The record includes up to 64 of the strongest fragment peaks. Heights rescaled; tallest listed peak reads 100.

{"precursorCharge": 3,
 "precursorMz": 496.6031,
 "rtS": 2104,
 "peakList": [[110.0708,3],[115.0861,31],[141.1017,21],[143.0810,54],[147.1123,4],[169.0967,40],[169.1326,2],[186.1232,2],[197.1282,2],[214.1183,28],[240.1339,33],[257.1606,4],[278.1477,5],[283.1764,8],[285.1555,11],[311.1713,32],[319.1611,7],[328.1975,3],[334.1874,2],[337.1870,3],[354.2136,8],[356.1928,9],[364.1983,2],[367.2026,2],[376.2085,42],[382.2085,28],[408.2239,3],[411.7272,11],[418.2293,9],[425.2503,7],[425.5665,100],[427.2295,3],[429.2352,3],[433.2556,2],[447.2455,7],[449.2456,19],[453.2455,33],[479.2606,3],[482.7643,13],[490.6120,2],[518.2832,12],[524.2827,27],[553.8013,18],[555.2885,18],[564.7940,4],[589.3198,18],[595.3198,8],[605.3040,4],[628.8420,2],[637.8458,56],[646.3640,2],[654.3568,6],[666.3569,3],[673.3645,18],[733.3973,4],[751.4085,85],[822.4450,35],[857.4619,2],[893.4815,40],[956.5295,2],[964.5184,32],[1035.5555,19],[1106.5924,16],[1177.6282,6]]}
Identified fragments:
| m/z | ion |
|---|---|
| 110.0708 | imm(H) |
| 115.0861 | a_2 |
| 141.1017 | internal AP-CO |
| 143.0810 | b_2 |
| 147.1123 | y_1 |
| 169.0967 | internal AP |
| 169.1326 | internal PV-CO |
| 186.1232 | a_3 |
| 197.1282 | internal PV |
| 214.1183 | b_3 |
| 240.1339 | internal AAP |
| 278.1477 | y_5++ |
| 283.1764 | a_4 |
| 285.1555 | internal AAAA |
| 311.1713 | b_4 |
| 319.1611 | y_3 |
| 334.1874 | internal PVH |
| 354.2136 | a_5 |
| 364.1983 | b_5-H2O |
| 367.2026 | y_7-H2O++ |
| 376.2085 | y_7++ |
| 382.2085 | b_5 |
| 411.7272 | y_8++ |
| 418.2293 | y_4 |
| 425.2503 | a_6 |
| 425.5665 | y_14+++ |
| 433.2556 | internal PVHV |
| 447.2455 | y_9++ |
| 449.2456 | y_15+++ |
| 453.2455 | b_6 |
| 482.7643 | y_10++ |
| 518.2832 | y_11++ |
| 524.2827 | b_7 |
| 553.8013 | y_12++ |
| 555.2885 | y_5 |
| 589.3198 | y_13++ |
| 595.3198 | b_8 |
| 605.3040 | internal PVHVGD |
| 628.8420 | y_14-H2O++ |
| 637.8458 | y_14++ |
| 654.3568 | y_6 |
| 666.3569 | b_9 |
| 673.3645 | y_15++ |
| 733.3973 | y_7-H2O |
| 751.4085 | y_7 |
| 822.4450 | y_8 |
| 893.4815 | y_9 |
| 964.5184 | y_10 |
| 1035.5555 | y_11 |
| 1106.5924 | y_12 |
| 1177.6282 | y_13 |
Peptide call: AAAPAAAAAAPVHVGDK - very high
PTMs: none
Formula: C65H106N20O20
Monoisotopic mass: 1486.7892 Da
Cleavages seen: 14 of 16
From protein: BY PROTMAP: gi|647396479|emb|CDR38723.1| RHTO0S03e12574g1_1 [Rhodosporidium toruloides] (FGENESH: predicted gene_17.26, A0A0K3CRI7)
Position in protein: 46-62
Observed mass: 1486.787 Da
Residues whose order the peaks leave open: G15-D16

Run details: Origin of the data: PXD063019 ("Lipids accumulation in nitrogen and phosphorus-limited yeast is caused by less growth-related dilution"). The study's record names Yarrowia lipolytica and Rhodotorula toruloides. Experimental condition: strain: IFO0880; material: cells; method: label-free data-dependent acquisition, Orbitrap Fusion Lumos. The peptides result from digestion with trypsin. Ion dissociation was performed by HCD.